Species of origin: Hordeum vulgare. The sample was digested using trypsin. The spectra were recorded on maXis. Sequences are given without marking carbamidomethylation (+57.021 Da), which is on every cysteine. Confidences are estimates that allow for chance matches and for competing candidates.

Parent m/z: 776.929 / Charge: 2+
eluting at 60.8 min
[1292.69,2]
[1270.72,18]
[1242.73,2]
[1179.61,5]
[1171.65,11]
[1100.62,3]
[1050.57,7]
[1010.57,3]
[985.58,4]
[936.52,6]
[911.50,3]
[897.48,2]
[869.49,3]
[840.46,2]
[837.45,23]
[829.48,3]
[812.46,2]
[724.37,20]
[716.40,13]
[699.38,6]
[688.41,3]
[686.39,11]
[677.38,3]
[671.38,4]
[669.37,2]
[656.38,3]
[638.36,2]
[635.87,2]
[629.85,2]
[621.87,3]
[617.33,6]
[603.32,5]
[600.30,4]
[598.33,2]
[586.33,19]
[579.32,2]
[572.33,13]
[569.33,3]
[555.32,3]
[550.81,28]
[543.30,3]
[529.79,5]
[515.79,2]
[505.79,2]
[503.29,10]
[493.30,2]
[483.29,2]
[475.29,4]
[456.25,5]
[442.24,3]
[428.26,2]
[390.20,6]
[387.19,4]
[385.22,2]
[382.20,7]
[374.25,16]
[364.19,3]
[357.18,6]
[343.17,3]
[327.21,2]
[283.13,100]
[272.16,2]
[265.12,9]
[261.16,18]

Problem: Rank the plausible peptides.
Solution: IFLENVIRDAVTY, probability 99%

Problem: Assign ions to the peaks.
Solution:
ion	m/z
y2	283.13
b9(2+)	550.81
y7	837.45
y6	724.37
b10(2+)	586.33
b2	261.16
b11	1270.72
b3	374.25
b6	716.40
b10	1171.65
b12(2+)	686.39
b4	503.29
y2-H2O	265.12
y9	1050.57
y3	382.20
internal-FLE	390.20
internal-LEN	357.18
y8	936.52
b5	617.33
b6-NH3	699.38
y10	1179.61
internal-DAVT	387.19
b5-NH3	600.30
b8	985.58
a4	475.29
internal-RDA	343.17
a6	688.41
b9	1100.62
b12-H2O(2+)	677.38
y3-H2O	364.19
b7	829.48
internal-RDAV	442.24
b11(2+)	635.87
y11	1292.69
internal-IRD	385.22
a11	1242.73
internal-AVT	272.16
b7-NH3	812.46
internal-NVI	327.21
b8(2+)	493.30

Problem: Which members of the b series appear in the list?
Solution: b2, b3, b4, b5, b6, b7, b8, b9, b10, b11 and b12.